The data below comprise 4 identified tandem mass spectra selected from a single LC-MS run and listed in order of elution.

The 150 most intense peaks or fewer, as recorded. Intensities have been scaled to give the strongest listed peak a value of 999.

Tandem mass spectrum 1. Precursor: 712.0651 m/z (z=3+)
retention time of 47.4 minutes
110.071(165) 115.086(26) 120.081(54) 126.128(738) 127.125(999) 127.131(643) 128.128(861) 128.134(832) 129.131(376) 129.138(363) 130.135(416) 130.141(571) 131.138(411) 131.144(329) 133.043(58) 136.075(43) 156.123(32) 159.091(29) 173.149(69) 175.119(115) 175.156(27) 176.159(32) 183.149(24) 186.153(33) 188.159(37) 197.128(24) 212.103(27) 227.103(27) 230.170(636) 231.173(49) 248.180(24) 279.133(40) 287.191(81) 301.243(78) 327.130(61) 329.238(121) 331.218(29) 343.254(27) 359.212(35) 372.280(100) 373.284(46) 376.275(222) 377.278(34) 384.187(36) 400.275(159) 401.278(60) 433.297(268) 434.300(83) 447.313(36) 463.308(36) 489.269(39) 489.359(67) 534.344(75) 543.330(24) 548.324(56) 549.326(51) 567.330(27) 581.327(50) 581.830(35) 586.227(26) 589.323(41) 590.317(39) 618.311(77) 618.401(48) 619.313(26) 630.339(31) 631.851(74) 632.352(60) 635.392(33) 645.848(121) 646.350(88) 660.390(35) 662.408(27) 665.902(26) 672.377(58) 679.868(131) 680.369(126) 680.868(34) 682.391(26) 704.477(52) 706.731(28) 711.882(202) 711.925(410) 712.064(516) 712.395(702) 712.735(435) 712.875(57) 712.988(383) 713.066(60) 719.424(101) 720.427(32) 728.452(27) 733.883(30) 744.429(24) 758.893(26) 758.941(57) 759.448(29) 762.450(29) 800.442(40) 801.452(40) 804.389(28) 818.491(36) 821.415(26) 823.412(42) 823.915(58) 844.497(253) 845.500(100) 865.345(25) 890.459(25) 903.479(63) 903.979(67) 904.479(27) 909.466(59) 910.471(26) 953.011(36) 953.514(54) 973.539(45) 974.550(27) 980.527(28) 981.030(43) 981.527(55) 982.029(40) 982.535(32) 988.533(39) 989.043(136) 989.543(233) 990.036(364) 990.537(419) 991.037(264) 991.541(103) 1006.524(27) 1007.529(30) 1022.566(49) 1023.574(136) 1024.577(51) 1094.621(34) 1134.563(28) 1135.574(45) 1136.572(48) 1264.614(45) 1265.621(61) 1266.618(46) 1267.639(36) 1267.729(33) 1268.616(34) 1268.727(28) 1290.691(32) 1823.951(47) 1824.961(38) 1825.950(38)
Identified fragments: 376.275: y1 +K[TMT6plex]; 489.359: y2 +L; 618.401: y3 +E; 844.497: y5 +PE; 973.539: y6 +E; 665.902: y7^2 +K[TMT6plex]; 758.941: y8^2 +W; 903.479: y10^2 +C[Carbamidomethyl]E; 329.238: b1 +[TMT6plex]-V; 489.269: b2 +C[Carbamidomethyl]; 618.311: b3 +E; 804.389: b4 +W; 581.327: b5^2 +K[TMT6plex]; 1290.691: b6 +E; 645.848: b6^2; 758.893: b8^2 +PE; 823.412: b9^2 +E; 301.243: a1; 590.317: a3; 712.064: precursor^3; 133.043: Imm-C(cam); 159.091: Imm-W; 230.170: whole tag; 126.128: reporter; 127.125: reporter; 127.131: reporter; 128.128: reporter; 128.134: reporter; 129.131: reporter; 129.138: reporter; 130.135: reporter; 130.141: reporter; 131.138: reporter; 131.144: reporter; 231.173: whole tag M+1; 377.278: y1 M+1; 581.830: b5^2 M+1; 619.313: b3 M+1; 646.350: b6^2 M+1; 712.395: precursor^3 M+1; 712.735: precursor^3 M+2; 713.066: precursor^3 M+3; 759.448: y8^2 M+1; 823.915: b9^2 M+1; 845.500: y5 M+1; 903.979: y10^2 M+1; 904.479: y10^2 M+2; 974.550: y6 M+1
Match: [TMT6plex]-VC[Carbamidomethyl]EWK[TMT6plex]EPEELK[TMT6plex] (confidence 0.99)
Chemical formula: C88[13C]12H159N18[15N]3O27S; Theoretical neutral mass: 2133.1749 Da; Order not shown by the fragments: P7-E8

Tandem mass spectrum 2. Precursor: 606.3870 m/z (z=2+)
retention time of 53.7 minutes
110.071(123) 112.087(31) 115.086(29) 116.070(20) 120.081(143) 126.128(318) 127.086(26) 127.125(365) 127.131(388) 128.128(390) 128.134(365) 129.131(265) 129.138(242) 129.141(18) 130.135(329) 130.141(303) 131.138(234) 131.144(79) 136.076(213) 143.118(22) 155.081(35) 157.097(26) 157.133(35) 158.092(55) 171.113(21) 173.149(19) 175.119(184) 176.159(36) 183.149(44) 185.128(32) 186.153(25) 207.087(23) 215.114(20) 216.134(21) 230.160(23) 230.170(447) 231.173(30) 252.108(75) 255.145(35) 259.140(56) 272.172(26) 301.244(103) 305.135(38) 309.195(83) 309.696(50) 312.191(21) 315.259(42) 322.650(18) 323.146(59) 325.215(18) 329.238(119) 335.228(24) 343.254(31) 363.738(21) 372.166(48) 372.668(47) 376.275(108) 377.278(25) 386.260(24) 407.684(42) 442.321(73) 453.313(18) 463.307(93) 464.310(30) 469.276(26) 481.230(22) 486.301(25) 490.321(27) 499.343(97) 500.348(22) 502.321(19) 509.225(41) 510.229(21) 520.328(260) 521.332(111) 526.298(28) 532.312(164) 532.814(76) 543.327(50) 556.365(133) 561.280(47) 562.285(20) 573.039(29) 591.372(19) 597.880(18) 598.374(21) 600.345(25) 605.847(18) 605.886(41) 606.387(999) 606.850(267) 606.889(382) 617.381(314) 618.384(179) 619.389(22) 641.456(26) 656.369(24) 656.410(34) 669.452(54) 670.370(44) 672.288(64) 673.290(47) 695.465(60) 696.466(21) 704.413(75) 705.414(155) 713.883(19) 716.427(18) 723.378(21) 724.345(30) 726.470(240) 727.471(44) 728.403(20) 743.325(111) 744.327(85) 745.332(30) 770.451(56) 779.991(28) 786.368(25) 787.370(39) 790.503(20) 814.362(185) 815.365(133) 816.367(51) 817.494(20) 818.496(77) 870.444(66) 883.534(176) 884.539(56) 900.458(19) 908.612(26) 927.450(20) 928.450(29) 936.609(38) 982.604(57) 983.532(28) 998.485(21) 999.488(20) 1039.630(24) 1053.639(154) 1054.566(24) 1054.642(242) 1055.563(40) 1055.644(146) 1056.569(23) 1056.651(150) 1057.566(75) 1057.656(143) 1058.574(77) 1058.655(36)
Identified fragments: 175.119: y1 +R; 486.301: y4 +PIT; 543.327: y5 +G; 656.410: y6 +L; 770.451: y7 +N; 883.534: y8 +L; 329.238: b1 +[TMT6plex]-V; 442.321: b2 +L; 556.365: b3 +N; 669.452: b4 +L; 726.470: b5 +G; 936.609: b7 +PI; 158.092: y1-17; 259.140: y2-17; 469.276: y4-17; 526.298: y5-17; 301.244: a1; 641.456: a4; 908.612: a7; 597.880: precursor-17^2; 606.387: precursor^2; 312.191: internal-PIT; 112.087: Imm-R-17; 230.170: whole tag; 126.128: reporter; 127.125: reporter; 127.131: reporter; 128.128: reporter; 128.134: reporter; 129.131: reporter; 129.138: reporter; 129.141: reporter; 130.135: reporter; 130.141: reporter; 131.138: reporter; 131.144: reporter; 231.173: whole tag M+1; 606.889: precursor^2 M+1; 727.471: b5 M+1; 884.539: y8 M+1
Match: [TMT6plex]-VLNLGPITR (confidence 0.99)
Chemical formula: C52[13C]4H99N14[15N]O14; Theoretical neutral mass: 1210.7600 Da; Order not shown by the fragments: P6-I7
Further peaks fit a co-eluting peptide: [TMT6plex]-IFTNLYGR, 2+, precursor 606.85. Ions: 490.321: b2; 591.372: b3; 705.414: b4; 723.378: y6; 818.496: b5; 870.444: y7

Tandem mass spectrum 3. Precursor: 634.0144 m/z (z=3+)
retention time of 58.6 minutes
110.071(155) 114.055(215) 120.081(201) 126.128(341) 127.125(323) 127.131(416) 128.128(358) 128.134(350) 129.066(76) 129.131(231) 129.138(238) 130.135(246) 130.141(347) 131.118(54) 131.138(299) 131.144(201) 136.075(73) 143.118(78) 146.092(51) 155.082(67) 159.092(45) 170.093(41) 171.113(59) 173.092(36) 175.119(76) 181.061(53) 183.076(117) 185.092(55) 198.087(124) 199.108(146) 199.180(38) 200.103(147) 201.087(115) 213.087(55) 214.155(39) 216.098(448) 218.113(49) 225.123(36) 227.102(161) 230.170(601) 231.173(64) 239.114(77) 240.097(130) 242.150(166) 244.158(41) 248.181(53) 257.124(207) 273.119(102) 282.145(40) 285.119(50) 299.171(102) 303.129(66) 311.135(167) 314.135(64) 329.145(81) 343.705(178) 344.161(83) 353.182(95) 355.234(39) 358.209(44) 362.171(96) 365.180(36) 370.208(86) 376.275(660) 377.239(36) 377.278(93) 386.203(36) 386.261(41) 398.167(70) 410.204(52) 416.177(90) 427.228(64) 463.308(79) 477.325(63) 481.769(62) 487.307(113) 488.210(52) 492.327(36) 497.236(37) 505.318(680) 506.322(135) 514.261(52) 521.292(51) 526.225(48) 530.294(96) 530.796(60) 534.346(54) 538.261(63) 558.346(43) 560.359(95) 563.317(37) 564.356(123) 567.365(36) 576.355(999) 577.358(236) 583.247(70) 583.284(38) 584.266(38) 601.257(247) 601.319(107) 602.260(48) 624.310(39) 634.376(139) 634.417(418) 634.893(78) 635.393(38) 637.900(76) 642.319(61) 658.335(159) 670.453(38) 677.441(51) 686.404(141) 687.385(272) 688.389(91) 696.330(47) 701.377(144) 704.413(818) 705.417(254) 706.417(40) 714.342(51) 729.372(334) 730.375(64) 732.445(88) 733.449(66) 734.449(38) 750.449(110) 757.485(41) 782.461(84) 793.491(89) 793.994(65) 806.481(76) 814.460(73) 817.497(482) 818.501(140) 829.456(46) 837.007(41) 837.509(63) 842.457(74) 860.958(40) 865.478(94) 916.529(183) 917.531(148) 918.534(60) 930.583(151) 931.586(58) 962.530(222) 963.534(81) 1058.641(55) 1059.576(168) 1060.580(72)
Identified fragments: 376.275: y1 +K[TMT6plex]; 505.318: y2 +E; 576.355: y3 +A; 704.413: y4 +Q; 817.497: y5 +L; 930.583: y6 +L; 1058.641: y7 +Q; 114.055: b1 +[Acetyl]-A; 201.087: b2 +S; 329.145: b3 +Q; 416.177: b4 +S; 601.257: b6 +QG; 714.342: b7 +I; 487.307: y2-18; 244.158: y2-18^2; 558.346: y3-18; 686.404: y4-18; 687.385: y4-17; 343.705: y4-18^2; 183.076: b2-18; 311.135: b3-18; 398.167: b4-18; 526.225: b5-18; 583.247: b6-18; 696.330: b7-18; 173.092: a2; 143.118: internal-GI-28; 171.113: internal-GI; 198.087: internal-SQ-18; 200.103: internal-QA; 214.155: internal-IQ-28; 216.098: internal-SQ; 242.150: internal-IQ; 257.124: internal-QQ; 273.119: internal-SQG; 285.119: internal-SQS-18; 299.171: internal-QGI; 303.129: internal-SQS; 355.234: internal-QLL; 370.208: internal-IQQ; 386.203: internal-SQGI; 427.228: internal-QGIQ; 230.170: whole tag; 126.128: reporter; 127.125: reporter; 127.131: reporter; 128.128: reporter; 128.134: reporter; 129.131: reporter; 129.138: reporter; 130.135: reporter; 130.141: reporter; 131.138: reporter; 131.144: reporter; 231.173: whole tag M+1; 377.278: y1 M+1; 506.322: y2 M+1; 577.358: y3 M+1; 602.260: b6 M+1; 688.389: y4-17 M+1; 705.417: y4 M+1; 706.417: y4 M+2; 818.501: y5 M+1; 931.586: y6 M+1
Match: [Acetyl]-ASQSQGIQQLLQAEK[TMT6plex] (confidence 0.99)
Chemical formula: C78[13C]4H139N22[15N]O28; Theoretical neutral mass: 1899.0264 Da; Order not shown by the fragments: Q5-G6

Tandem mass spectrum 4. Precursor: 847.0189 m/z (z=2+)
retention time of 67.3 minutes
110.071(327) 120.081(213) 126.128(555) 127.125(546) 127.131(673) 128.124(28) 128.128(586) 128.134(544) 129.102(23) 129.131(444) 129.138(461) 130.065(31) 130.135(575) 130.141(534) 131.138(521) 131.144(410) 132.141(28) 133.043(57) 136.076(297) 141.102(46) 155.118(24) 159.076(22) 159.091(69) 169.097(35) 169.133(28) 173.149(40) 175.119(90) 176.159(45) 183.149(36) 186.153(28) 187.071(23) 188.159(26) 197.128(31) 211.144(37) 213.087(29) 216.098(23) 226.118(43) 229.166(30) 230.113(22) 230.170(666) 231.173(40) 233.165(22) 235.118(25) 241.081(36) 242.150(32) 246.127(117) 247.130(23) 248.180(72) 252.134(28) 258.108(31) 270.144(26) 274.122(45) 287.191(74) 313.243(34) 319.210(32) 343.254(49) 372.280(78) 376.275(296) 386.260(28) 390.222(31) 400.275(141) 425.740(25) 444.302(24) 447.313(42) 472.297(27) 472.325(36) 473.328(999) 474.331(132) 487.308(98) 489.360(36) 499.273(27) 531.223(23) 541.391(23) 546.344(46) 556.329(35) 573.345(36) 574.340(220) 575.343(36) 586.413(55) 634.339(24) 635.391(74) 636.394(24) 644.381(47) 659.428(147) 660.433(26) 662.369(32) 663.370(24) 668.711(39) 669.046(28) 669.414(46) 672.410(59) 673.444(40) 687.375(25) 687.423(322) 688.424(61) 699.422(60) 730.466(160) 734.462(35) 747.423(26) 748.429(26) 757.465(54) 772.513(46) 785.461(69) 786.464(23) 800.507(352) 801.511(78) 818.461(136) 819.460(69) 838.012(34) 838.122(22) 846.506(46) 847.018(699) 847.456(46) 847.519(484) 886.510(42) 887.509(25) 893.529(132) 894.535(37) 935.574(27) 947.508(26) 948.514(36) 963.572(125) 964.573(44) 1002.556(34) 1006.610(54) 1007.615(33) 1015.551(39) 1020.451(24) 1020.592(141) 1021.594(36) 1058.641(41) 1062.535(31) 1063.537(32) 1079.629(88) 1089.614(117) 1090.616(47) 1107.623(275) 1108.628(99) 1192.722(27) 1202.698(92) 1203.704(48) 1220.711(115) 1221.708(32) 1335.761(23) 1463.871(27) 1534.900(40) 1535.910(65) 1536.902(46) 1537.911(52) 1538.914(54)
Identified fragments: 376.275: y1 +K[TMT6plex]; 473.328: y2 +P; 586.413: y3 +I; 673.444: y4 +S; 730.466: y5 +G; 893.529: y6 +Y; 1006.610: y7 +L; 287.191: b1 +[TMT6plex]-G; 400.275: b2 +L; 487.308: b3 +S; 574.340: b4 +S; 687.423: b5 +L; 800.507: b6 +L; 963.572: b7 +Y; 1020.592: b8 +G; 1107.623: b9 +S; 1220.711: b10 +I; 556.329: b4-18; 669.414: b5-18; 1089.614: b9-18; 1202.698: b10-18; 372.280: a2; 546.344: a4; 659.428: a5; 772.513: a6; 935.574: a7; 1079.629: a9; 838.012: precursor-18^2; 847.018: precursor^2; 183.149: internal-IP-28; 211.144: internal-IP; 136.076: Imm-Y; 230.170: whole tag; 126.128: reporter; 127.125: reporter; 127.131: reporter; 128.124: reporter; 128.128: reporter; 128.134: reporter; 129.131: reporter; 129.138: reporter; 130.135: reporter; 130.141: reporter; 131.138: reporter; 131.144: reporter; 132.141: reporter M+1; 231.173: whole tag M+1; 474.331: y2 M+1; 575.343: b4 M+1; 660.433: a5 M+1; 688.424: b5 M+1; 801.511: b6 M+1; 847.519: precursor^2 M+1; 894.535: y6 M+1; 964.573: b7 M+1; 1007.615: y7 M+1; 1021.594: b8 M+1; 1090.616: b9-18 M+1; 1108.628: b9 M+1; 1203.704: b10-18 M+1; 1221.708: b10 M+1
Match: [TMT6plex]-GLSSLLYGSIPK[TMT6plex] (confidence 0.99)
Chemical formula: C73[13C]8H135N15[15N]2O21; Theoretical neutral mass: 1692.0228 Da; Order not shown by the fragments: none

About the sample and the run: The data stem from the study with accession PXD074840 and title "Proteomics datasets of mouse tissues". Biological source: Mus musculus. Sample conditions: strain: C57BL/6N; sex: male and female mixed in TMT set. Digestion protease: trypsin. The measurements used Orbitrap Exploris 240 as the mass spectrometer and HCD for fragmentation.